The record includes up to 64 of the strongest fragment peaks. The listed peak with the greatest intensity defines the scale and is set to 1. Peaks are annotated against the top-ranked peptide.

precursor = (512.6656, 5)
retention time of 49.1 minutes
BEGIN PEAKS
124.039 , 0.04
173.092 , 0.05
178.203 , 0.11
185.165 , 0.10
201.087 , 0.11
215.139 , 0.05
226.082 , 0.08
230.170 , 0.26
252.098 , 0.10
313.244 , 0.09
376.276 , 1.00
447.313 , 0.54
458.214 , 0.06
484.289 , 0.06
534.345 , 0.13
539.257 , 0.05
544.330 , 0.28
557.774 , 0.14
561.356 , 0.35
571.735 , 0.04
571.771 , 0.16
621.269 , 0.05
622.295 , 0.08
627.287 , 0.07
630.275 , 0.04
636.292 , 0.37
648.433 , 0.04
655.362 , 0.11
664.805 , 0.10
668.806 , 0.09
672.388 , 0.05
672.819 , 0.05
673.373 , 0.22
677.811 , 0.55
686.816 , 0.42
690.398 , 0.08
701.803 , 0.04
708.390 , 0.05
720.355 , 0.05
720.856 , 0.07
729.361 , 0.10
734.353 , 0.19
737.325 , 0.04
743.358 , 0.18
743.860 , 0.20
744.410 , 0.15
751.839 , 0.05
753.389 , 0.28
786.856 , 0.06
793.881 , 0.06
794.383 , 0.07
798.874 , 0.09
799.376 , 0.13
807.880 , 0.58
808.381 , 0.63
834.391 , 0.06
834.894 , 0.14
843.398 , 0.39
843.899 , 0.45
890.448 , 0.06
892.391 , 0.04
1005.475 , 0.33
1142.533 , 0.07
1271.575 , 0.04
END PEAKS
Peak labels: 376.28 is y1 +K[+229.1629], 447.31 is y2 +A, 561.36 is y3 +N, 690.40 is y4 +E, 484.29 is b4, 753.39 is b7 +PGD, 890.45 is b8 +H, 1005.48 is b9 +D, 1142.53 is b10 +H, 571.77 is b10 2+, 1271.58 is b11 +E, 636.29 is b11 2+, 686.82 is b12 2+ +T, 458.21 is b12 3+, 743.36 is b13 2+ +L, 807.88 is b14 2+ +E, 843.40 is b15 2+ +A, 544.33 is y3-NH3, 672.39 is y4-H2O, 673.37 is y4-NH3, 744.41 is y5-NH3, 627.29 is b11-H2O 2+, 677.81 is b12-H2O 2+, 734.35 is b13-H2O 2+, 798.87 is b14-H2O 2+, 834.39 is b15-H2O 2+, 185.17 is a2, 173.09 is internal EA-CO, 201.09 is internal EA, 215.14 is internal TL, 230.17 is tag ion, 743.86 is b13 2+ M+1, 799.38 is b14-H2O 2+ M+1, 808.38 is b14 2+ M+1, 843.90 is b15 2+ M+1
Suggested sequence: IVDRPGDHDHETLEAIAENAK[+229.1629] (high, 99%)
Elemental formula: C106[13C]4H176N31[15N]O38
Monoisotopic mass: 2558.2928 Da
Matched intensity: 80%
Bond coverage: 14 of 20
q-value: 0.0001
Source protein: CCA tRNA nucleotidyltransferase 1, mitochondrial (Trnt1, Q8K1J6)
Protein's organism: Mus musculus
Precursor neutral mass: 2558.292 Da

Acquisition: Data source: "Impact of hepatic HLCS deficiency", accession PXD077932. Organism: Mus musculus. Sample details: run type: fraction series; material: liver; genotype: Hlcs floxed; time: 24 h fasted; tmt mix: eGFP-injected control and iCre-injected Hlcs liver knockout; fraction: 10. Proteins were digested with trypsin. MS instrument: Orbitrap Fusion Lumos | fragmentation: HCD.